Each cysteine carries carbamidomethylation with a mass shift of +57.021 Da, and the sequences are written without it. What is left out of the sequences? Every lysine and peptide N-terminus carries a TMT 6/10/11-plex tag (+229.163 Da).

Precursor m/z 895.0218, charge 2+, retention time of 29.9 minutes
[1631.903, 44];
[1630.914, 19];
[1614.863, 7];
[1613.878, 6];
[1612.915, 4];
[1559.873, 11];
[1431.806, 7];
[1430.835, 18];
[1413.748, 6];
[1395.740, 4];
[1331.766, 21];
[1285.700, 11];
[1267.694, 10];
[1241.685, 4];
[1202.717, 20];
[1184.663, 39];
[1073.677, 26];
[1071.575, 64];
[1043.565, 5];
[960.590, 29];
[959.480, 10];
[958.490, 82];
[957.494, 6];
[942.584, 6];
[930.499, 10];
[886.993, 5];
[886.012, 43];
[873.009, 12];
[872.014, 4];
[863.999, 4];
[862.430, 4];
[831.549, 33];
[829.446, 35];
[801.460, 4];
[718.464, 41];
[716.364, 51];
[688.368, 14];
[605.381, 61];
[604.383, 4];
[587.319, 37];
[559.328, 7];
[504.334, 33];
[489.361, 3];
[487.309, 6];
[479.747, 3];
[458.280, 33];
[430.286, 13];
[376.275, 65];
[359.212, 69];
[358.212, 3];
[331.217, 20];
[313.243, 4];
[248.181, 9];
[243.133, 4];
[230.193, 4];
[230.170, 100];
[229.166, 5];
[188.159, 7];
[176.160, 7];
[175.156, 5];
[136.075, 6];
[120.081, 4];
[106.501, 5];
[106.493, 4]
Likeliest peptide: EVEELELLTQK (99%)
Modified residues: only the fixed ones
Explained intensity: 81%
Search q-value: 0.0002
Measured neutral mass: 1788.029 Da
Fragment matches:
230.17	intact tag
243.13	int. EL
331.22	a1
359.21	b1
376.28	y1
430.29	a2
458.28	b2
487.31	y2-NH3
504.33	y2
559.33	a3
587.32	b3
605.38	y3
688.37	a4
716.36	b4
718.46	y4
829.45	b5
831.55	y5
886.01	prec-H2O^2
930.50	a6
942.58	y6-H2O
958.49	b6
960.59	y6
1071.58	b7
1073.68	y7
1184.66	b8
1202.72	y8
1267.69	b9-H2O
1285.70	b9
1331.77	y9
1395.74	b10-H2O
1430.84	y10

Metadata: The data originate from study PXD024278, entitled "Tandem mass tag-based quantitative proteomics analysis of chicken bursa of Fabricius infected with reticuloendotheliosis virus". The sample under study is from Gallus gallus. Sample conditions: strain: specific-pathogen-free chicken; material: bursa of Fabricius; fraction: 5. The peptides result from digestion with trypsin. The mass spectrometer used was Q Exactive Plus, with HCD as the fragmentation method.